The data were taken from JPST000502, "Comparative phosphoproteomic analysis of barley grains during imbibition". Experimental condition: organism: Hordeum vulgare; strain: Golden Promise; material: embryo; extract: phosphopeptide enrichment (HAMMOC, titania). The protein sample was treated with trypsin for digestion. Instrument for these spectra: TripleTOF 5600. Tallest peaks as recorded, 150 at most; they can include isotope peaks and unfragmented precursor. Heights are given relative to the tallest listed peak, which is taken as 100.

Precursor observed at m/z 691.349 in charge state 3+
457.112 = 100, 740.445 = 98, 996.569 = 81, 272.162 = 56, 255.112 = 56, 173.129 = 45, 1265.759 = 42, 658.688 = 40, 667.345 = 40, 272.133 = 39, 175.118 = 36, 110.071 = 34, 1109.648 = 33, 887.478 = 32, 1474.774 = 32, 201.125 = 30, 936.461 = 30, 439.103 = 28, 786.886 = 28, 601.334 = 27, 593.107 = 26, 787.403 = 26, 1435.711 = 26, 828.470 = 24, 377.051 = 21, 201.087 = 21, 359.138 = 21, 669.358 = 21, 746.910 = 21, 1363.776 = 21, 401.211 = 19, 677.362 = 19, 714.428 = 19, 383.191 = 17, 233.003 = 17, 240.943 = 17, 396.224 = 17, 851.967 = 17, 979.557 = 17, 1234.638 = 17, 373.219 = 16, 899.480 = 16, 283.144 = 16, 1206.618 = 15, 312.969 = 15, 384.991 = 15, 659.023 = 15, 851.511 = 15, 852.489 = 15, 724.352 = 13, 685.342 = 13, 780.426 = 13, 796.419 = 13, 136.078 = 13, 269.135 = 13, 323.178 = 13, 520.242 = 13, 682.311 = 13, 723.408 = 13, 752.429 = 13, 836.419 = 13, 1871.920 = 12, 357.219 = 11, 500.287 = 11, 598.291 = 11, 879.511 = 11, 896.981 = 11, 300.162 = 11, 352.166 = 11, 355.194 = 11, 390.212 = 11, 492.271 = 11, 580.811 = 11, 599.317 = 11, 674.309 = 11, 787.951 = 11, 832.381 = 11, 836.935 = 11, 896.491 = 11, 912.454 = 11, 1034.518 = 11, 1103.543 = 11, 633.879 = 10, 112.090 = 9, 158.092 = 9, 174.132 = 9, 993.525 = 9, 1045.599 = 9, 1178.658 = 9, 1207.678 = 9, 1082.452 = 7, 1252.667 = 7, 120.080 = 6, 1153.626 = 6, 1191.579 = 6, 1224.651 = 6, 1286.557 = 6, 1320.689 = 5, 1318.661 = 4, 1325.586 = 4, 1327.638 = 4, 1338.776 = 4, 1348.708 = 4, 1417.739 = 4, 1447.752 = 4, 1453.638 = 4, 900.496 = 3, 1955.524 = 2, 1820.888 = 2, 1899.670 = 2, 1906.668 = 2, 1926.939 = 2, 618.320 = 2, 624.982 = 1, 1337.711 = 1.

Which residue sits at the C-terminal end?
R, arginine.

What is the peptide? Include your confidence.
{"SLAEVHSTSPRS[Phospho]PGQLAVR": "fairly high"}

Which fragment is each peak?
110.07: imm. H, 158.09: y1-NH3, 173.13: a2, 174.13: a2 isotope, 175.12: y1, 201.13: b2, 272.16: b3, 283.14: internal PGQ, 383.19: b4-H2O, 396.22: internal PGQL, 401.21: b4, 580.81: y10^2, 658.69: p-H3PO4^3, 659.02: p-H3PO4^3 isotope, 669.36: y13-H3PO4^2, 685.34: p-H2O^3, 723.41: y7-NH3, 724.35: b7, 740.45: y7, 786.89: y14^2, 836.42: y15^2, 851.97: y16-H3PO4^2, 887.48: y17-H3PO4^2, 912.45: b9, 936.46: y17^2, 1234.64: b12-H3PO4, 1337.71: y13-H3PO4, 1435.71: y13, 1474.77: y14-H3PO4, 1871.92: y17
Another precursor seems to contribute: DRLPANLVQAQR/2 at m/z 690.89, with 714.43: y6, 828.47: y7, 879.51: b8, 996.57: y9, 1109.65: y10